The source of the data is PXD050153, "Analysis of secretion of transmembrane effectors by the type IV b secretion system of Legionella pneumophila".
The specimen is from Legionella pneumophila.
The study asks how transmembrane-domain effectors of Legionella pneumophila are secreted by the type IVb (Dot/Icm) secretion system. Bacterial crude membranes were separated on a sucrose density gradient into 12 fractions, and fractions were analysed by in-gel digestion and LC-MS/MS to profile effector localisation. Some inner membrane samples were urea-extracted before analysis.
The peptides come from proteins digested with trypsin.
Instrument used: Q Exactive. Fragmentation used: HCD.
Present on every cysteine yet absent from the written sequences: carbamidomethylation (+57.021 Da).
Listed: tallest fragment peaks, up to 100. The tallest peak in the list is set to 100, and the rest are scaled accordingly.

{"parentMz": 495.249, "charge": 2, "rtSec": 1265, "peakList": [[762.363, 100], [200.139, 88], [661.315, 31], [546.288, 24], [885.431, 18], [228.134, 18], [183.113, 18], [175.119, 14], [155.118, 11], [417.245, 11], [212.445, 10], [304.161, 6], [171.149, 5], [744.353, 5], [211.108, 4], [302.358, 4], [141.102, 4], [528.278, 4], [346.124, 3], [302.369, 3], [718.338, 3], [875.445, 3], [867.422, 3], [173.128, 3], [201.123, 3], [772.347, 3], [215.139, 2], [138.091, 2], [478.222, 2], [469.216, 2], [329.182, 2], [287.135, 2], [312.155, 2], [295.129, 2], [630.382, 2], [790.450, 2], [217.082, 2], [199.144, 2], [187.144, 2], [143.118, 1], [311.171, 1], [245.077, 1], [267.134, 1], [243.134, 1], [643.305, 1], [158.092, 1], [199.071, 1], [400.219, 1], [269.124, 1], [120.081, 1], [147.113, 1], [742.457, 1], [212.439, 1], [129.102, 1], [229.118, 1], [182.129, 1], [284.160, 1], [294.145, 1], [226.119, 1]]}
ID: NLTDELER (prob. 99%)
Mods: none
Elemental formula: C40H68N12O17
Calculated monoisotopic mass: 988.4825 Da
Intensity explained: 74%
Bonds covered: 7 of 7
Neutral mass: 988.483 Da
Explained peaks: {"y1-NH3+": 158.092, "y1+": 175.119, "int LT-CO": 187.144, "int TD-H2O": 199.071, "a2+": 200.139, "b2-NH3+": 211.108, "int LT": 215.139, "int TD": 217.082, "b2+": 228.134, "int EL": 243.134, "int DE": 245.077, "y2-NH3+": 287.135, "y2+": 304.161, "b3-H2O+": 311.171, "b3-NH3+": 312.155, "b3+": 329.182, "int TDE": 346.124, "y3-NH3+": 400.219, "y3+": 417.245, "y4-H2O+": 528.278, "y4+": 546.288, "y5-H2O+": 643.305, "y5+": 661.315, "y6-H2O+": 744.353, "y6+": 762.363, "y7+": 875.445}